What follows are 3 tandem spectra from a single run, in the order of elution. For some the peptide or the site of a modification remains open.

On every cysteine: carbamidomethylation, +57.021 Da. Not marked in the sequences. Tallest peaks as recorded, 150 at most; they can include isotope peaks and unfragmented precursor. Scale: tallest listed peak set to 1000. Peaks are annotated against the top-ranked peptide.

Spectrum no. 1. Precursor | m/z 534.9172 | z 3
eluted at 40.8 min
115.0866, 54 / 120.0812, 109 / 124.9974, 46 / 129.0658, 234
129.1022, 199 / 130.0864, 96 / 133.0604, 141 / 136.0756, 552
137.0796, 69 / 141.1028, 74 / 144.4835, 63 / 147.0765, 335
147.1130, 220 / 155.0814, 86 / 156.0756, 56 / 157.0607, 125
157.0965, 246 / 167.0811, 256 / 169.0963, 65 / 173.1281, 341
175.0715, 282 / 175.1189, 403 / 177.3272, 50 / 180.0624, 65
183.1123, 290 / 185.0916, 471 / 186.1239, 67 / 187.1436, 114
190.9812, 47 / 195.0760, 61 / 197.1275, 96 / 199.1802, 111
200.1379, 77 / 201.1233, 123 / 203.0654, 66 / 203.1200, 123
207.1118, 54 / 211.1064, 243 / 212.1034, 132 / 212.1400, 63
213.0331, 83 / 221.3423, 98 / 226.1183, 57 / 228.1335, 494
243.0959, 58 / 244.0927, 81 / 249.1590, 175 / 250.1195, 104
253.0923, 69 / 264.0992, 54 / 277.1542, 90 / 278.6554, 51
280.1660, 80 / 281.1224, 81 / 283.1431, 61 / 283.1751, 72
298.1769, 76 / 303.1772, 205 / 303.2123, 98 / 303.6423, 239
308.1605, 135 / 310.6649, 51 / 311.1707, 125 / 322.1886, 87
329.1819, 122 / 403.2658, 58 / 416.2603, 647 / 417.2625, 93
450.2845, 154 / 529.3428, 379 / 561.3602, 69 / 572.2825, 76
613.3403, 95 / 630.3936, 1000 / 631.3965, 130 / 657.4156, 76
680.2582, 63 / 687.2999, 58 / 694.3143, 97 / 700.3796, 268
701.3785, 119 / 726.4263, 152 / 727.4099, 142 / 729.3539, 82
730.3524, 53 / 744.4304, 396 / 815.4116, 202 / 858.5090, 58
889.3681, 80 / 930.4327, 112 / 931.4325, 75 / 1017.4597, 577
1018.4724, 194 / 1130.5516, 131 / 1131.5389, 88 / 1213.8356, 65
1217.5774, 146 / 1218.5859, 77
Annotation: imm(F) at 120.0812, y1-H2O at 129.1022, y1-NH3 at 130.0864, imm(Y) at 136.0756, imm(Y) iso1 at 137.0796, a2 at 147.0765, y1 at 147.1130, b2-H2O at 157.0607, b2 at 175.0715, internal PSI-H2O at 280.1660, internal PSI at 298.1769, y2 at 303.2123, y3 at 450.2845, y4 at 613.3403, y5 at 700.3796, y5 iso1 at 701.3785, y6 at 815.4116, y7 at 930.4327, y7 iso1 at 931.4325, y8 at 1017.4597, y9 at 1130.5516, y10 at 1217.5774, y10 iso1 at 1218.5859
Best hit: SSNPSISDDSYFRK
Reliability: 0.99
Modified residues: none
Precursor error: -1.5 ppm
Bond coverage: 11 of 13
Species: Homo sapiens
Order not shown by the fragments: N3-P4

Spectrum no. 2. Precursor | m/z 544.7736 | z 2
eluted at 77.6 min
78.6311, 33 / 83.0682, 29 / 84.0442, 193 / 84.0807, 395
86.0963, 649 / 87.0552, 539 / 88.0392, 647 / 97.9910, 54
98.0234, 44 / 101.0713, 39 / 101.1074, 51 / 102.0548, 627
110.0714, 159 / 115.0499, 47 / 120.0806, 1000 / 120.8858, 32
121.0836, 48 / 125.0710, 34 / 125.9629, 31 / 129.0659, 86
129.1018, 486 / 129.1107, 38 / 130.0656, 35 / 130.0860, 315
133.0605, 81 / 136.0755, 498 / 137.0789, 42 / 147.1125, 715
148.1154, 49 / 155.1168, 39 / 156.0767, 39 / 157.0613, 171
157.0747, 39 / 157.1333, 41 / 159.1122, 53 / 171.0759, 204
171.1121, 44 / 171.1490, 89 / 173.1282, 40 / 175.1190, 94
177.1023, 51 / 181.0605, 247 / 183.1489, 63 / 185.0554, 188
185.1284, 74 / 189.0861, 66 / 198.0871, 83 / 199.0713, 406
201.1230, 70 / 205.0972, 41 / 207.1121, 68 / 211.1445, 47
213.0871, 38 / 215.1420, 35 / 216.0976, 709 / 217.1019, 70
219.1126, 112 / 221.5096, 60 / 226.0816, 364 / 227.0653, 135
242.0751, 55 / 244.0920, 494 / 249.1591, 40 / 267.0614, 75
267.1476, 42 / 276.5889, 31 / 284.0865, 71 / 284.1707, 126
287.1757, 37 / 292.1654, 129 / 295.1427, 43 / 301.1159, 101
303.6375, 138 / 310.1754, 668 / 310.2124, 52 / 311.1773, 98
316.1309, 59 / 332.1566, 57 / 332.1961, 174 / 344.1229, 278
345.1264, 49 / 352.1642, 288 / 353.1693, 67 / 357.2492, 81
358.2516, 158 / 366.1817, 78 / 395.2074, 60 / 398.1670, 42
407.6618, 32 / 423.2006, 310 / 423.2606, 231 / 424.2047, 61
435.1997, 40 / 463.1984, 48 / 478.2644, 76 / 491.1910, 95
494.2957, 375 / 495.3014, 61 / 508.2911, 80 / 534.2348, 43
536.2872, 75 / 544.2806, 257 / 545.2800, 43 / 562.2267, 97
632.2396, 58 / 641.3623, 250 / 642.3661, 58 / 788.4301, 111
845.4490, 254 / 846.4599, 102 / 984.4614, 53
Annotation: imm(E-H2O) at 84.0442, imm(K-NH3) at 84.0807, imm(L/I) at 86.0963, a1 at 87.0552, imm(K) at 101.1074, imm(E) at 102.0548, imm(F) at 120.0806, imm(F) iso1 at 121.0836, y1-H2O at 129.1018, y1-NH3 at 130.0860, imm(Y) at 136.0755, imm(Y) iso1 at 137.0789, y1 at 147.1125, y1 iso1 at 148.1154, internal AL-CO at 157.1333, internal GF-CO at 177.1023, internal AL at 185.1284, internal GF at 205.0972, a2 at 216.0976, a2 iso1 at 217.1019, internal FA at 219.1126, b2-H2O at 226.0816, b2-NH3 at 227.0653, b2 at 244.0920, internal FF-CO at 267.1476, b3-NH3 at 284.0865, y2-H2O at 292.1654, internal FF at 295.1427, b3 at 301.1159, y2 at 310.1754, y2 iso1 at 311.1773, internal FAL at 332.1961, internal GFF at 352.1642, internal GFF iso1 at 353.1693, internal FFA at 366.1817, internal GFFA at 423.2006, y3 at 423.2606, internal GFFA iso1 at 424.2047, y4 at 494.2957, y4 iso1 at 495.3014, y5 at 641.3623, y5 iso1 at 642.3661, y6 at 788.4301, y7 at 845.4490, y7 iso1 at 846.4599
Best hit: NEGFFALYK
Reliability: 0.99
Modified residues: none
Precursor error: -1.1 ppm
Bond coverage: 7 of 8
Species: Homo sapiens
Order not shown by the fragments: N1-E2

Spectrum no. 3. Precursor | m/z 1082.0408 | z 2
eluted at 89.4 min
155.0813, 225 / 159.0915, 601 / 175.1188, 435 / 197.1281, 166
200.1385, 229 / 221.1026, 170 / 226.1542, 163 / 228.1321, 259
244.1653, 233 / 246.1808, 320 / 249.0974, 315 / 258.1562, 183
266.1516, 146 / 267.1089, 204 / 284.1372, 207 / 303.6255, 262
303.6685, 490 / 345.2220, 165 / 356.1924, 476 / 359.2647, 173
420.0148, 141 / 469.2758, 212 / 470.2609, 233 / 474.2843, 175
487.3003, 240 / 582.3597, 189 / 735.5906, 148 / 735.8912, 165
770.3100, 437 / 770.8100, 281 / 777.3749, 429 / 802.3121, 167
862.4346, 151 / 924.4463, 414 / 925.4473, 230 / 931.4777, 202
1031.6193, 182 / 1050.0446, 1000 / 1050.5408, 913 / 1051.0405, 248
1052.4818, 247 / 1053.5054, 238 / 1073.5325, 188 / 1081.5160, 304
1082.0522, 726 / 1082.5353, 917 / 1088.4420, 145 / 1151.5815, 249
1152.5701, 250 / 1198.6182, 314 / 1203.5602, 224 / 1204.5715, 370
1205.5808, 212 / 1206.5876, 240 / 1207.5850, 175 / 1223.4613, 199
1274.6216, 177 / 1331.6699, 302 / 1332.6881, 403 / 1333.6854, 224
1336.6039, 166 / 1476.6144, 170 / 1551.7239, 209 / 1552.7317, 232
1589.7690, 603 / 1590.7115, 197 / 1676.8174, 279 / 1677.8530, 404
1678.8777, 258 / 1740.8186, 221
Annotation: a2 at 200.1385, b2 at 228.1321, y2 at 246.1808, b3 at 356.1924, y3 at 359.2647, b4 at 469.2758, b5 at 582.3597, prec-CH4SO²⁺ at 1050.0446, prec-CH4SO²⁺ iso1 at 1050.5408, prec-CH4SO²⁺ iso2 at 1051.0405, prec-NH3²⁺ at 1073.5325, b10 at 1198.6182, b15-CH4SO at 1740.8186
Best hit: NLQLLMDRVDEM(ox)SQDIVK
Reliability: 0.80
Lower-ranked matches: NLQLLM(ox)DRVDEMSQDIVK (0.05)
The site of the modification is ambiguous.
Species: Homo sapiens

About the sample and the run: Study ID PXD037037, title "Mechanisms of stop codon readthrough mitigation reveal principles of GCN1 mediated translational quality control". The study's record names Caenorhabditis elegans and Homo sapiens. Digested with trypsin. MS2 spectra: HCD, acquired on Q Exactive HF.